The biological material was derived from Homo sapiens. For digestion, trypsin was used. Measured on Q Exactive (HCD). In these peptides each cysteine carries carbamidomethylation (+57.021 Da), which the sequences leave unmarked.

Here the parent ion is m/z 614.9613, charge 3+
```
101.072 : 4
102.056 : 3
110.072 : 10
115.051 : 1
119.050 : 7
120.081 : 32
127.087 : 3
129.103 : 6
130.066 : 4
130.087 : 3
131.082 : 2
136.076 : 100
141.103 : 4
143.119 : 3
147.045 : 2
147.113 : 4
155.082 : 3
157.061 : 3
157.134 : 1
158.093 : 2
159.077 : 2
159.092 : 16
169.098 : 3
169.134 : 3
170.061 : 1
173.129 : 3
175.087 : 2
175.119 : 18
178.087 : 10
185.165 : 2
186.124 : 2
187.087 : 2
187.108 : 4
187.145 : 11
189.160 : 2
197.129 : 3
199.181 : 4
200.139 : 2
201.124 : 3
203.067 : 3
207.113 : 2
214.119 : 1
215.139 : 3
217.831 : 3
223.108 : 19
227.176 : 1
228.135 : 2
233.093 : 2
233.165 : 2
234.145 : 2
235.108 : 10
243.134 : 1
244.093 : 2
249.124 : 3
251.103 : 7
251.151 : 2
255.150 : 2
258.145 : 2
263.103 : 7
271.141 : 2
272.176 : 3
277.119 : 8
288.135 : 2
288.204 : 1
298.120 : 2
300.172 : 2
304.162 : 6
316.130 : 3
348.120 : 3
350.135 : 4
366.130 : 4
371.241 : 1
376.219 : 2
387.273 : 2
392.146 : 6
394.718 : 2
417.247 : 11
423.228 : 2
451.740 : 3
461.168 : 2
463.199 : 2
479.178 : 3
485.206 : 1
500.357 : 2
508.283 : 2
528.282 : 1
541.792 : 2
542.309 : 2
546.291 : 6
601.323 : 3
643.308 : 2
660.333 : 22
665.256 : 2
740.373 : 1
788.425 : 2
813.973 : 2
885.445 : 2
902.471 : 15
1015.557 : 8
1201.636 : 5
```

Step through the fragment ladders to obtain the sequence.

Precursor m/z 614.9613 at 3+ works out to 1841.862 Da neutral mass.

The y ladder begins at 19.018 (water plus a proton) and is read from the C-terminus:
y1 175.119: +156.101 = R
y2 304.162: +129.043 = E
y3 417.247: +113.085 = L/I
y4 546.291: +129.044 = E
y5 660.333: +114.042 = N
y(n) 902.471: +242.138 = a gap consistent with E + L/I, or K + N
y(n) 1015.557: +113.086 = L/I
y(n) 1201.636: +186.079 = W
Mass difference, last y ion to MH+: 641.23 = a gap, left open

b series (read from the N-terminus; start 1.007, a proton):
b2 251.103: +250.096 = a gap consistent with S + Y
b3 366.130: +115.027 = D

From b 366.130, y 1201.636 and the neutral mass: 276.11 = a gap consistent with E + F

Partial sequence: (250.096 Da)D(276.11 Da)WL(242.138 Da)NELER. L is written for L/I.

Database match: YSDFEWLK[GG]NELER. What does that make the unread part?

- YS: calculated 250.095, observed 250.096
- FE: calculated 276.111, observed 276.11
- K[GG]: calculated 242.138, observed 242.138
Its calculated mass is 1841.858 Da, and the precursor gives 1841.862.

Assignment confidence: high
Annotated peaks: 102.056 -> imm. E; 120.081 -> imm. F; 136.076 -> imm. Y; 158.093 -> y1-NH3; 159.092 -> imm. W; 175.119 -> y1; 203.067 -> internal SD; 215.139 -> internal EL-CO; 223.108 -> a2; 233.093 -> b2-H2O; 235.108 -> internal DF-CO; 243.134 -> internal EL; 244.093 -> internal NE; 249.124 -> internal FE-CO; 251.103 -> b2; 263.103 -> internal DF; 272.176 -> internal WL-CO; 277.119 -> internal FE; 288.135 -> internal EW-CO; 298.120 -> internal EW-H2O; 300.172 -> internal WL; 304.162 -> y2; 316.130 -> internal EW; 348.120 -> b3-H2O; 350.135 -> internal SDF; 366.130 -> b3; 392.146 -> internal DFE; 417.247 -> y3; 451.740 -> y6^2; 463.199 -> internal FEW; 479.178 -> internal SDFE; 508.283 -> y7^2; 528.282 -> y4-H2O; 542.309 -> internal WLK[GG]; 546.291 -> y4; 601.323 -> y8^2; 643.308 -> y5-NH3; 660.333 -> y5; 885.445 -> y6-NH3; 902.471 -> y6; 1015.557 -> y7; 1201.636 -> y8